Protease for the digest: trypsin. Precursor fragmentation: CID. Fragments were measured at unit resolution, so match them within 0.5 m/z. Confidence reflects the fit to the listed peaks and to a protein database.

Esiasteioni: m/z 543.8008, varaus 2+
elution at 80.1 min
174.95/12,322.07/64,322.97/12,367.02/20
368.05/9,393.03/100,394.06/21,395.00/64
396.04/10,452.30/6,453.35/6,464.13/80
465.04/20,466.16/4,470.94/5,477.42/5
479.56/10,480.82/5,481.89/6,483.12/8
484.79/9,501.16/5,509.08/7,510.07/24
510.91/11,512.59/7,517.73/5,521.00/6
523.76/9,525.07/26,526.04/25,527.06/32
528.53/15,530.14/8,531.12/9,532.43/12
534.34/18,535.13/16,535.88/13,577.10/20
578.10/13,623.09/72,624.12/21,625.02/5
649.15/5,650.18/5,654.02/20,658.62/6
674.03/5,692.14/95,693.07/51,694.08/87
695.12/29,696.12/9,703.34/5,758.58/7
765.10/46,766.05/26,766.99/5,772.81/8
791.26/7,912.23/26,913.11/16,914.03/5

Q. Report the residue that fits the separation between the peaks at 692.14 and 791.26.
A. Peak-to-peak difference 99.12; matches valine (V), residue mass 99.07.

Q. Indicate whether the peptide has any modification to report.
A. Yes, the peptide bears cyclisation to pyroglutamate on the N-terminus.

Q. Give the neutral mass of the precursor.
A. 1085.587 Da = 2 × (m/z − 1.00728).

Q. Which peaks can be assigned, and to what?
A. 174.95 is y1 +R; 322.07 is y2 +F; 393.03 is y3 +A; 464.13 is y4 +A; 577.10 is y5 +L; 692.14 is y6 +D; 791.26 is y7 +V; 395.00 is b4; 510.07 is b5 +D; 623.09 is b6 +L; 694.08 is b7 +A; 765.10 is b8 +A; 912.23 is b9 +F; 367.02 is a4; 394.06 is y3 M+1; 465.04 is y4 M+1; 510.91 is b5 M+1; 624.12 is b6 M+1; 693.07 is y6 M+1; 695.12 is b7 M+1; 766.05 is b8 M+1; 913.11 is b9 M+1

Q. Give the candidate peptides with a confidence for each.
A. [Gln->pyro-Glu]-QALVDLAAFR
Assignment confidence: 99%
Also possible: none close

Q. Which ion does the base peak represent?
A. The peak at m/z 393.03 comes from y3, that is, the last 3 residues (AFR), charge 1+.

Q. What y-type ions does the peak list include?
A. y1, y2, y3, y4, y5, y6 and y7.

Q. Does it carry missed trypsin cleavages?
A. No, none.